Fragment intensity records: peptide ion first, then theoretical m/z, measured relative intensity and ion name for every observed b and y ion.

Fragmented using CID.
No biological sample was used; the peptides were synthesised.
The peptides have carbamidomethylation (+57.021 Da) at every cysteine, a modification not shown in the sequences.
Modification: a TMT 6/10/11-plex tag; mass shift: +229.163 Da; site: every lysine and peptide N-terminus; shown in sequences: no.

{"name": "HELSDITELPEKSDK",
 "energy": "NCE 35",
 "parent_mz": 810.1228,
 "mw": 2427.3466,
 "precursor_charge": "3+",
 "data": [[248.639, 2, "b2^2+"], [305.182, 2, "b3^2+"], [367.229, 16, "b1"], [376.276, 40, "y1"], [406.211, 8, "b5^2+"], [462.753, 3, "b6^2+"], [468.300, 22, "y4^2+"], [491.303, 5, "y2"], [496.272, 23, "b2"], [513.277, 4, "b7^2+"], [532.821, 3, "y5^2+"], [577.798, 7, "b8^2+"], [578.335, 12, "y3"], [581.348, 60, "y6^2+"], [609.356, 15, "b3"], [634.340, 2, "b9^2+"], [637.890, 36, "y7^2+"], [696.388, 9, "b4"], [702.411, 8, "y8^2+"], [752.935, 22, "y9^2+"], [811.415, 5, "b5"], [866.990, 8, "y11^2+"], [910.506, 23, "y12^2+"], [924.499, 13, "b6"], [926.017, 12, "b12^2+"], [935.593, 6, "y4"], [967.048, 32, "y13^2+"], [969.533, 1, "b13^2+"], [1025.547, 5, "b7"], [1027.046, 100, "b14^2+"], [1031.570, 28, "y14^2+"], [1064.635, 3, "y5"], [1154.589, 23, "b8"], [1161.688, 47, "y6"], [1267.673, 19, "b9"], [1274.772, 6, "y7"], [1403.815, 2, "y8"], [1493.769, 2, "b11"], [1504.862, 2, "y9"]]}

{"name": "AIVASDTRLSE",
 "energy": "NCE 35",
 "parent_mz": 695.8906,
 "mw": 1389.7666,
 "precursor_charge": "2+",
 "data": [[301.207, 8, "b1"], [414.291, 10, "b2"], [513.360, 10, "b3"], [522.306, 9, "b8^2+"], [578.848, 2, "b9^2+"], [584.397, 7, "b4"], [605.325, 100, "y5"], [622.364, 7, "b10^2+"], [671.429, 4, "b5"], [786.456, 86, "b6"], [807.384, 3, "y7"], [878.421, 6, "y8"], [887.504, 1, "b7"], [977.490, 8, "y9"], [1090.574, 6, "y10"]]}

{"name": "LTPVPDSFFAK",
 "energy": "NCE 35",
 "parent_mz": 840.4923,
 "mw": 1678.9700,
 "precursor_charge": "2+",
 "data": [[343.254, 33, "b1"], [376.276, 17, "y1"], [444.302, 50, "b2"], [447.313, 13, "y2"], [520.784, 7, "y7^2+"], [541.355, 3, "b3"], [570.319, 2, "y8^2+"], [594.381, 19, "y3"], [618.845, 2, "y9^2+"], [640.423, 43, "b4"], [669.369, 5, "y10^2+"], [741.450, 7, "y4"], [828.482, 61, "y5"], [852.503, 36, "b6"], [939.535, 3, "b7"], [943.509, 4, "y6"], [1040.561, 100, "y7"], [1086.603, 5, "b8"], [1139.630, 5, "y8"], [1233.672, 6, "b9"], [1236.683, 78, "y9"], [1304.709, 6, "b10"], [1337.730, 25, "y10"]]}